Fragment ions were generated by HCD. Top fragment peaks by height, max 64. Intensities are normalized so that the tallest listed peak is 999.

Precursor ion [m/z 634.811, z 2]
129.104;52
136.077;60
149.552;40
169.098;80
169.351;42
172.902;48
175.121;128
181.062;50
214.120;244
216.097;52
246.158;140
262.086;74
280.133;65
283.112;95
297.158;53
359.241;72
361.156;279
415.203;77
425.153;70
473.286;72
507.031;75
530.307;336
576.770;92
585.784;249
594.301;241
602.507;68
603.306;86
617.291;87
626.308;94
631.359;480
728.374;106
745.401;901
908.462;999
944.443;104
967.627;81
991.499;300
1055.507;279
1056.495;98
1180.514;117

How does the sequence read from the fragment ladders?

For precursor m/z 634.811 and charge 2+: neutral mass 1267.607 Da.

y ions, from the C-terminus, starting at water plus a proton (19.018):
y1 175.121: +156.103 = R
y2 246.158: +71.037 = A
y3 359.241: +113.083 = L/I
y4 473.286: +114.045 = N
y5 530.307: +57.021 = G
y6 631.359: +101.052 = T
y7 745.401: +114.042 = N
y8 908.462: +163.061 = Y
y9 1055.507: +147.045 = M(+15.99)
Subtracting the last y ion from MH+: 213.11 = a gap (could be G + R, or N + V, in either order)

b series (read from the N-terminus; start 1.007, a proton):
b2 214.120: +213.113 = a gap (could be G + R, or N + V, in either order)
b3 361.156: +147.036 = M(+15.99)

These singly charged ions give only part of the sequence: (213.113 Da)M[+15.9949]YNTGNLAR. Each L may be isoleucine.

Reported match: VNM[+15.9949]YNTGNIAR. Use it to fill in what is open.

Gap 213.113 -> VN (213.111)
The peptide's calculated mass is 1267.598 Da.

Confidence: 99%
Annotation: 175.12 [y1] | 246.16 [y2] | 359.24 [y3] | 473.29 [y4] | 530.31 [y5] | 631.36 [y6] | 745.40 [y7] | 908.46 [y8] | 1055.51 [y9] | 214.12 [b2] | 361.16 [b3] | 728.37 [y7-NH3] | 991.50 [y9-CH4SO] | 576.77 [y10-NH3^2+] | 297.16 [b3-CH4SO] | 216.10 [int NT] | 262.09 [int NM[+15.9949]] | 425.15 [int NM[+15.9949]Y] | 136.08 [Imm-Y]